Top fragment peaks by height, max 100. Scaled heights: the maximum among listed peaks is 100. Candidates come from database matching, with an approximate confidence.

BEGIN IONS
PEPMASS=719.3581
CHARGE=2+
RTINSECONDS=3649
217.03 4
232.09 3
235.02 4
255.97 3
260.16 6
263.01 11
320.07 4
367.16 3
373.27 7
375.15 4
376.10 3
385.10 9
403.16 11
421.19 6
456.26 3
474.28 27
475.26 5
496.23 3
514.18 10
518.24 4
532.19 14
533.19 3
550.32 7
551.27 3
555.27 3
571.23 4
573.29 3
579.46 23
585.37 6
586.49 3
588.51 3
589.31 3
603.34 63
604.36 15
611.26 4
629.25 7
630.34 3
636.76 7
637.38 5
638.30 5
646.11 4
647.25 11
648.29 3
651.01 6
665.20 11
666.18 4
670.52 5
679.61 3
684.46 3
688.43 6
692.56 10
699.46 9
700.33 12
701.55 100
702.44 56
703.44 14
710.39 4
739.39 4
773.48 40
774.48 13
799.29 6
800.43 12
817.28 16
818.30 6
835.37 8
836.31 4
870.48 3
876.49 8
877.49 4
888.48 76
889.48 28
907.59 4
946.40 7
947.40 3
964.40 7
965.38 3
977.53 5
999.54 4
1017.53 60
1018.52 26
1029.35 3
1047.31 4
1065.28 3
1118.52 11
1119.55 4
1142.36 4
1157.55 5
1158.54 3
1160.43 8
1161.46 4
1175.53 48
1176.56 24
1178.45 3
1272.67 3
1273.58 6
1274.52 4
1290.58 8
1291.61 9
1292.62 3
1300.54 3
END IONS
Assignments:
888.48 y8
603.34 y5
1017.53 y9
702.44 y6
1175.53 y11
773.48 y7
889.48 y8 iso1
474.28 y4
1018.52 y9 iso1
1176.56 y11 iso1
579.46 y11-H2O^2
817.28 b8-H2O
604.36 y5 iso1
703.44 y6 iso1
532.19 b5-H2O
774.48 y7 iso1
665.20 b6
263.01 b2
647.25 b6-H2O
403.16 b4-H2O
1118.52 y10
1291.61 b12
1290.58 y12
835.37 b8
1160.43 b11-H2O
964.40 b9
373.27 y3
946.40 b9-H2O
550.32 b5
260.16 y2
585.37 y5-H2O
421.19 b4
818.30 b8-H2O iso1
1157.55 y11-H2O
475.26 y4 iso1
320.07 b3
1161.46 b11-H2O iso1
1047.31 b10-H2O
999.54 y9-H2O
1119.55 y10 iso1
666.18 b6 iso1
235.02 a2
836.31 b8 iso1
648.29 b6-H2O iso1
684.46 y6-H2O
965.38 b9 iso1
456.26 y4-H2O
1292.62 b12 iso1
533.19 b5-H2O iso1
947.40 b9-H2O iso1
1272.67 y12-H2O
1178.45 b11
870.48 y8-H2O
551.27 b5 iso1
Call: FDGTEDAVETIIK (0.99)
Calculated monoisotopic mass: 1436.7035 Da | Precursor error: -1.3 ppm | Intensity explained: 70% | Cleavages seen: 12 of 12 | Order taken from the database: none

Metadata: enzyme=trypsin. Run on LTQ Orbitrap Velos, fragmented with CID. Fragment tolerance: 0.5 m/z.